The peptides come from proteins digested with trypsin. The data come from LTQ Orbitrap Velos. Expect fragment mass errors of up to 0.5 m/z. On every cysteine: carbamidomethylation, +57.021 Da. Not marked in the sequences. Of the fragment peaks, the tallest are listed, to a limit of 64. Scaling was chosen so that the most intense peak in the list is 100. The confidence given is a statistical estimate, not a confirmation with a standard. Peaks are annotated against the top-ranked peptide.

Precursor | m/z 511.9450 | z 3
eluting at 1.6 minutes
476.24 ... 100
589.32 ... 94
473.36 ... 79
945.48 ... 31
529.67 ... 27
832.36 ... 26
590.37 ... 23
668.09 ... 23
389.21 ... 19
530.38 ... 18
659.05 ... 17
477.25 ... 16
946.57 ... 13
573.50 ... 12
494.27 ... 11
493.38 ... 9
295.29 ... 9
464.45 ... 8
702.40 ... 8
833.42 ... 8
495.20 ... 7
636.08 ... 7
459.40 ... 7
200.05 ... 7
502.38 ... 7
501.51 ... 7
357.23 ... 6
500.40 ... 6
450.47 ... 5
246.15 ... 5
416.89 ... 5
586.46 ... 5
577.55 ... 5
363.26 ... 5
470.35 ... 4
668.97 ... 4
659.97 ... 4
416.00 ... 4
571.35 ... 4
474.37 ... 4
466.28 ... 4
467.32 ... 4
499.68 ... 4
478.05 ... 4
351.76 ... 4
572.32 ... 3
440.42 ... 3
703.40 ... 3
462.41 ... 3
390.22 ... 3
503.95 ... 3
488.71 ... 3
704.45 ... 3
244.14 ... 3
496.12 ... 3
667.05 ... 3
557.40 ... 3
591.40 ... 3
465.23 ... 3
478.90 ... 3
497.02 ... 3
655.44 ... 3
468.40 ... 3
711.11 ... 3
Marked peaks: 246.15 = y2 +AR, 389.21 = y3 +E[Methyl], 702.40 = y6 +LLS, 351.76 = y6^2, 586.46 = y10^2, 668.09 = y11^2 +Y, 200.05 = b2 +AQ, 363.26 = b3 +Y, 832.36 = b7, 573.50 = b10^2 +LLS, 659.05 = y11-H2O^2, 295.29 = y5^2 or b5^2, 464.45 = b8-H2O^2 or y8-H2O^2, 473.36 = y8^2 or b8^2, 476.24 = y4 or b4, 529.67 = y9^2 or b9^2, 589.32 = y5 or b5, 945.48 = y8 or b8, 390.22 = y3 M+1, 703.40 = y6 M+1, 833.42 = b7 M+1
Leading candidate: AQYLIDQLLSE[Methyl]AR - 0.90
Chemical formula: C68H112N18O22
Calculated mass: 1532.8199 Da
Error: -4.4 ppm
Share of listed intensity explained: 67%
Bond coverage: 5 of 12
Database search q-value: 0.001
Observed mass: 1532.813 Da
Residues whose order the peaks leave open: A1-Q2, L4-Q7, L8-S10, A12-R13